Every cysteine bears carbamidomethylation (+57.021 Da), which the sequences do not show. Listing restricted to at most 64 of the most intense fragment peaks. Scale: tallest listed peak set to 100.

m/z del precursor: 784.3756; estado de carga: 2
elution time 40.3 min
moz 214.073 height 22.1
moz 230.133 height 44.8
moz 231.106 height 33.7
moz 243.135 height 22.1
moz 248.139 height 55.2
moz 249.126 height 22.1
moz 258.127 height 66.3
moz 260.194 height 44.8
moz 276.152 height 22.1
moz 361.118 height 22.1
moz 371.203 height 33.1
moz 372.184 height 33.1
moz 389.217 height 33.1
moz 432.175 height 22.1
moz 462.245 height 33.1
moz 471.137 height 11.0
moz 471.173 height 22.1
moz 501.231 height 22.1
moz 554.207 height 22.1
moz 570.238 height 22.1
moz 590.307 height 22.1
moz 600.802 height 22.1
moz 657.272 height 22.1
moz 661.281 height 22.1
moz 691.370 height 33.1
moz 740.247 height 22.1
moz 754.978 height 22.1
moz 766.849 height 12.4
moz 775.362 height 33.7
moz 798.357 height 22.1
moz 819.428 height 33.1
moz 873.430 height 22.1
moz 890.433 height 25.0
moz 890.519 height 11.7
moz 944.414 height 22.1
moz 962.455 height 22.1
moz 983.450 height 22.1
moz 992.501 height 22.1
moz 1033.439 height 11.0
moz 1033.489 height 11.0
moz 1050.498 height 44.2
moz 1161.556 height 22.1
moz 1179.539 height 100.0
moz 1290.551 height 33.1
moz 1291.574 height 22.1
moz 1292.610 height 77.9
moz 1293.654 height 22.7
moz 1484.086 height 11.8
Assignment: QFIECAQTQSDLK
Conf.: 0.99
Not ruled out: -
PTMs: only the fixed ones
Elemental formula: C66H106N18O24S
Mass error: +1.2 ppm
Explained intensity: 52%
Cleavages seen: 7 of 12
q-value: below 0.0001
Precursor neutral mass: 1566.737 Da
Order not shown by the fragments: Q1-F2, C5-A6, Q9-D11, L12-K13
Matched peaks: 243.135 [internal IE], 248.139 [a2], 258.127 [b2-H2O], 260.194 [y2], 361.118 [internal ECA], 371.203 [b3-H2O], 389.217 [b3], 432.175 [internal TQSD], 501.231 [b4-NH3], 590.307 [y5], 691.370 [y6], 775.362 [precursor-H2O++], 819.428 [y7], 873.430 [y8-NH3], 1050.498 [y9], 1179.539 [y10], 1290.551 [b11-H2O], 1292.610 [y11]

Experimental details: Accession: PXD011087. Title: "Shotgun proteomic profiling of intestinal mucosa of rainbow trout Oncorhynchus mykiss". Origin (species): Oncorhynchus mykiss. Recorded for this sample: material: posterior intestinal mucosa; treatment: mock exposure (sterile tryptic soya broth); time: 3 days post exposure; extract: FASP tryptic digest. Digest: trypsin. The instrument used was TripleTOF 5600.